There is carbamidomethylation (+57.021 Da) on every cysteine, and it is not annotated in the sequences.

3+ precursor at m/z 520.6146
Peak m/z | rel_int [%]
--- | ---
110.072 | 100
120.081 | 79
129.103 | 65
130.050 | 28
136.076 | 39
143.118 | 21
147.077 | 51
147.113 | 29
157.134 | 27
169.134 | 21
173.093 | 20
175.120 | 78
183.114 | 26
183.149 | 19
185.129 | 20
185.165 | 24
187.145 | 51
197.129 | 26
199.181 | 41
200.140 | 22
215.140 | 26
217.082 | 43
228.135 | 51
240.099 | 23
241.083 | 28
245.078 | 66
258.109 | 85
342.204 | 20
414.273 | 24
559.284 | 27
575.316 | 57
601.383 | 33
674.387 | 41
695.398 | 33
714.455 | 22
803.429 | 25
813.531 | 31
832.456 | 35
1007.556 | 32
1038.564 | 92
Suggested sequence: TLTAEQLEVATLDR (confidence 90%)
Molecular formula: C66H114N18O25; Calculated mass: 1558.8203 Da; Precursor mass error: +1.1 ppm; Matched intensity: 21%; Bond coverage: 5 of 13; Protein match: Proteasome subunit alpha (prcA, A0ABY3ZA89); Residues: 197-210; Organism: Streptomyces rimosus; Order not shown by the fragments: T1-L2, T3-L7, A10-D13
Marked peaks: y1 at 175.120; a2 at 187.145; b2-H2O at 197.129; b2 at 215.140; internal LEV at 342.204; y5 at 575.316; y6 at 674.387; y7 at 803.429

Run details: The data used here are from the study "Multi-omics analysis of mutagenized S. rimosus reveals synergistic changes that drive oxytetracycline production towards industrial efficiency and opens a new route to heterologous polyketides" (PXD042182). Organism: Streptomyces rimosus subsp. rimosus. Recorded for this sample: material: cells. Protease: trypsin. Mass spectrometer: Q Exactive HF. Fragment m/z values are singly charged equivalents where a charge could be assigned, and as recorded otherwise.